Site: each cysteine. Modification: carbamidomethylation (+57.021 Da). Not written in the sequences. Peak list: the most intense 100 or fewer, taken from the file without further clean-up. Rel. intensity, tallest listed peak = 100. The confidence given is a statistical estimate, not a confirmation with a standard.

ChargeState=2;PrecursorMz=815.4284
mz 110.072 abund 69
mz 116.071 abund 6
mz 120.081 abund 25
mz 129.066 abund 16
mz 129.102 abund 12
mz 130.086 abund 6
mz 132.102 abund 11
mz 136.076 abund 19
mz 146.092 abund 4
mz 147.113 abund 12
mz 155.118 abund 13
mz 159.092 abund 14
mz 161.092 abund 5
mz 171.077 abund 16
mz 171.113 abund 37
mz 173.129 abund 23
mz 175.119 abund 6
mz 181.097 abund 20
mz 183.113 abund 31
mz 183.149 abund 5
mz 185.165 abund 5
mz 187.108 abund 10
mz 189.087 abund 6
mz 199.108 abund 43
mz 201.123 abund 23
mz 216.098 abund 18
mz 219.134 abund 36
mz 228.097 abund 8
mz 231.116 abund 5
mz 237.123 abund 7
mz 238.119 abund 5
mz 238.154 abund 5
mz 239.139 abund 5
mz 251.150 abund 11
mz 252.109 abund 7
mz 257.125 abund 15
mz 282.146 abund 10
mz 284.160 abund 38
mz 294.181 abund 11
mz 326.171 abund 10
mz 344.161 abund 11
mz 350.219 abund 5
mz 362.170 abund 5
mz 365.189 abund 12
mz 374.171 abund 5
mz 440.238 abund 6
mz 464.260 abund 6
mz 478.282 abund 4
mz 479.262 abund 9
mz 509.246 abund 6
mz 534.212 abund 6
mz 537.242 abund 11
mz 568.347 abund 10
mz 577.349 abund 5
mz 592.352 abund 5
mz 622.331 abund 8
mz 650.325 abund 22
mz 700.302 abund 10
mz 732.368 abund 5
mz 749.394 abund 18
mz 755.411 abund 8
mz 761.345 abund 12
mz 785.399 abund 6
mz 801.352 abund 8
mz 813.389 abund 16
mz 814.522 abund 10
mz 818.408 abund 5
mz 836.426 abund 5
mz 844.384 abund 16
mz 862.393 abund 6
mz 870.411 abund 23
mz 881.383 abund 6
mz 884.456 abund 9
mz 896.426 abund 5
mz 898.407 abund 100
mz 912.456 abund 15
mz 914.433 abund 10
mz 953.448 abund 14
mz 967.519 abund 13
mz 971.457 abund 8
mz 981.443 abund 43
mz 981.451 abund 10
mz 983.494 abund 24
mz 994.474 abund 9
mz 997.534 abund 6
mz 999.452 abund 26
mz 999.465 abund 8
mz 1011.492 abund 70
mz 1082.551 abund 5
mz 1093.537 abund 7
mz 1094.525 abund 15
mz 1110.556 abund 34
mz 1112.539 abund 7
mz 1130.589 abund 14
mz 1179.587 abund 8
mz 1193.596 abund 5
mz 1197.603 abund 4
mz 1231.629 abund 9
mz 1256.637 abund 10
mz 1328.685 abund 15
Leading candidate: LSTPTYGDLNHLVSL
Probability correct: 99%
Could also be: none in contention
PTMs: none
Formula: C73H116N18O24
Monoisotopic mass: 1628.8410 Da
Error: +0.8 ppm
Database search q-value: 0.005
Neutral mass: 1628.842 Da
Residues whose order the peaks leave open: L1-S2, G7-N10, H11-V13
Peak identities: 132.102 y1, 219.134 y2, 568.347 y5, 967.519 y9, 1130.589 y10, 1231.629 y11, 1328.685 y12, 201.123 b2, 183.113 b2-H2O, 284.160 b3-H2O, 173.129 a2, 344.161 internal PTY-H2O, 350.219 internal HLV, 362.170 internal PTY, 464.260 internal NHLV, 110.072 H immonium, 136.076 Y immonium

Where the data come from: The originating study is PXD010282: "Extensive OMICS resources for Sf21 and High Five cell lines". Organisms in this study: Spodoptera frugiperda and Trichoplusia ni. Conditions of this sample: strain: Sf21; material: cells; extract: tryptic peptides, high pH reversed-phase prefractionated; method: MaxQuant Andromeda peak list, HCD FTMS. Digestion enzyme: trypsin. Fragment m/z values are singly charged equivalents where a charge could be assigned, and as recorded otherwise.